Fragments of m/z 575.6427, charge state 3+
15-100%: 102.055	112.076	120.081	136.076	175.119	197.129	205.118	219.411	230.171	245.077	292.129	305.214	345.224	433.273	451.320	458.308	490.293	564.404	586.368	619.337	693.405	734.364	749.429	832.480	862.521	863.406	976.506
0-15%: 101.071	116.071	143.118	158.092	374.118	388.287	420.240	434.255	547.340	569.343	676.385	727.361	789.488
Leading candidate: [+304.2071]-QGEDELYQLGIR
Estimated probability: 99%
Next best: none
PTMs: a TMTpro tag on the N-terminus; Theoretical neutral mass: 1723.9066 Da; Share of listed intensity explained: 62%; Backbone bonds with an ion: 10 of 11
Fragment ions: immonium Y 136.076 | b5 863.406 | y6 749.429 | immonium E 102.055 | y1 175.119 | b4 734.364 | b1 433.273 | y4 458.308 | y5 586.368 | b3 619.337 | y3 345.224 | ED internal 245.077 | cleaved tag 305.214 | YQ internal 292.129 | b2 490.293 | y7 862.521 | immonium Q 101.071 | y1-NH3 158.092 | y5-NH3 569.343 | EDE internal 374.118

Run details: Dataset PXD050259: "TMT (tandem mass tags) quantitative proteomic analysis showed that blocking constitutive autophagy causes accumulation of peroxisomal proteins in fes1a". This one is from Arabidopsis thaliana. Nine-day-old seedlings were lysed in SDT buffer, digested with trypsin by FASP, and 100 µg peptides per sample were TMT-labelled. The pooled peptides were fractionated and analysed by LC-MS/MS on a Q Exactive HF. Recorded for this sample: material: seedlings; medium: MS solid medium. Protease for the digest: trypsin. MS instrument: Q Exactive HF | fragmentation: HCD.